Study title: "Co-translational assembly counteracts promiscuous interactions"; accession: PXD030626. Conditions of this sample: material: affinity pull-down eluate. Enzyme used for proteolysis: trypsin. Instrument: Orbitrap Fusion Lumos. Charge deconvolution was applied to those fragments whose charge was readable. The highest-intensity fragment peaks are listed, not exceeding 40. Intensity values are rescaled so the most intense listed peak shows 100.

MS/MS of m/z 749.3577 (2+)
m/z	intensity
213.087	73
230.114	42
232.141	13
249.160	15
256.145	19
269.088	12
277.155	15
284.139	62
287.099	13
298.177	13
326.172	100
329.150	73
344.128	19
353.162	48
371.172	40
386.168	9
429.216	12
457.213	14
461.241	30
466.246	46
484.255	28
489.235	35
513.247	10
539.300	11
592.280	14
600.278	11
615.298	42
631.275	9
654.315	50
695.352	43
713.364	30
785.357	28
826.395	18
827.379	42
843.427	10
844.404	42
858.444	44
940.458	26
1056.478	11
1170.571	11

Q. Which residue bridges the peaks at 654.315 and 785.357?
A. For a gap of 131.042, the match is methionine (M), with residue mass 131.040.

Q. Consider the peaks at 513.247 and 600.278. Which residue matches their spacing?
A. The gap comes to 87.031. The residue that fits is serine (S), residue mass 87.032.

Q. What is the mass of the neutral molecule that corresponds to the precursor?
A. Mass (neutral) 1496.701 Da, computed as (m/z − 1.00728) × 2.

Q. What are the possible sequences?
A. TQPWSIMPDLYF (prob. 99%)

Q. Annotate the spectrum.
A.
- y2, 329.150
- y5, 654.315
- y6, 785.357
- b2, 230.114
- b4, 513.247
- b5, 600.278
- b6, 713.364
- b7, 844.404
- b9, 1056.478
- b2-NH3, 213.087
- b6-H2O, 695.352
- b7-H2O, 826.395
- b7-NH3, 827.379
- int LY-CO, 249.160
- int PW-CO, 256.145
- int LY, 277.155
- int PW, 284.139
- int PDL, 326.172
- int MPD, 344.128
- int PWS-H2O, 353.162
- int PWS, 371.172
- int SIMP, 429.216
- int IMPD, 457.213
- int PWSI, 484.255
- int PDLY, 489.235
- int PWSIM, 615.298

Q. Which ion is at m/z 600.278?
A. m/z 600.278 represents b5, namely the first 5 residues (TQPWS), charge 1+.

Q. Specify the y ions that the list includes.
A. y2, y5 and y6.

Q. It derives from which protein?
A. Small ribosomal subunit protein uS2B (RPS0B, P46654), residues 192 to 203; it is shared, with other genes numbering 1.